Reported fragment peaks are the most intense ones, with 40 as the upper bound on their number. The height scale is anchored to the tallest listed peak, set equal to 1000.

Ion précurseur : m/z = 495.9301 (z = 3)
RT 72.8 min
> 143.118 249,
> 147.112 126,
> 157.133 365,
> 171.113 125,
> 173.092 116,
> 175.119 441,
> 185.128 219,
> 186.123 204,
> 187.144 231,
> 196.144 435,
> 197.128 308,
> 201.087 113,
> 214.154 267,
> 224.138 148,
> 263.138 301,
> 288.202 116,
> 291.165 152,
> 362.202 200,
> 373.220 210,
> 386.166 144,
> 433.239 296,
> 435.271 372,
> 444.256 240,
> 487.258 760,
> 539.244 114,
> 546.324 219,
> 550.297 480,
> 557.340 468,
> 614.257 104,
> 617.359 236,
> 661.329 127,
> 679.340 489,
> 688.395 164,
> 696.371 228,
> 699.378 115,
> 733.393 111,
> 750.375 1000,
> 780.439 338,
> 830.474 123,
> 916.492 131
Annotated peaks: y1 +K (147.112); y3 +SG (291.165); y4 +A (362.202); y5 +A (433.239); y6 +L (546.324); y7 +A (617.359); y8 +A (688.395); y10 +PM (916.492); b2 +AL (185.128); y2-H2O (186.123); y4-NH3²⁺ (173.092); a2 (157.133); internal PSNS (386.166); internal PSNSPM (614.257)
Sequence: ALPSNSPMAALAASGK
Conf.: very strong, 99%
PTMs: none
Theoretical neutral mass: 1484.7657 Da
Precursor mass error: +1.9 ppm
Source protein: Vesicle-associated membrane protein-associated protein B (Vapb, Q9Z269)
Taxon: Rattus norvegicus
Precursor neutral mass: 1484.768 Da
Order not fixed by the main ion series: A1-L2, P3-S6, P7-M8, S14-G15
Likely co-fragmented peptide: KQYPISLVLAPTR [z=3] - y1 (175.119); y3 (373.220); y4 (444.256); y5 (557.340); b7 (830.474)

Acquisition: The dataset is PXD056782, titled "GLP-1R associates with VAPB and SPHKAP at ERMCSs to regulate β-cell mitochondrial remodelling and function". Sample source (organism): Rattus norvegicus. Recorded for this sample: material: beta cell line (insulinoma cells); extract: anti-FLAG co-immunoprecipitate, on-bead tryptic digest. The protein sample was treated with trypsin for digestion. Note that the data were acquired on Q Exactive with HCD fragmentation.